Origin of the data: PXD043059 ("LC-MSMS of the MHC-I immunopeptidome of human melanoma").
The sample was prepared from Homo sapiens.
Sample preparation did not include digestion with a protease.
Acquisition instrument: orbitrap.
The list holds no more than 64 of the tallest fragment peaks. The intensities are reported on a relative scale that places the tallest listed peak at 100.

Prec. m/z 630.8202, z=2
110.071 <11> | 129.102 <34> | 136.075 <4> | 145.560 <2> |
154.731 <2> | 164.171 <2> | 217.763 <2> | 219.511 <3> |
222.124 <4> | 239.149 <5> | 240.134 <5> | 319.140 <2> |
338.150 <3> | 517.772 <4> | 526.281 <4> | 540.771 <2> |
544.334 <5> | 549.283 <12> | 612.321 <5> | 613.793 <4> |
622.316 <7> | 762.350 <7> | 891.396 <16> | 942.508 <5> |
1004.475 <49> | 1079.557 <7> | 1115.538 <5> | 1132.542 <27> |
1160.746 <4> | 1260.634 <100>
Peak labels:
110.071: H immonium
136.075: Y immonium
239.149: b(2)-H2O
240.134: b(2)-NH3
319.140: y(2)
622.316: p-NH3++
762.350: y(6)
891.396: y(7)
942.508: b(8)
1004.475: y(8)
1079.557: b(9)
1132.542: y(9)
1260.634: p
Rank 1: KQIEERASHY
How sure: 99%
PTMs: none
Mass error: -0.0 ppm
Explained intensity: 72%
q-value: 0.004
Protein match: DNA-directed primase/polymerase protein (PRIMPOL, Q96LW4)
Precursor neutral mass: 1259.626 Da
Order taken from the database: E5-S8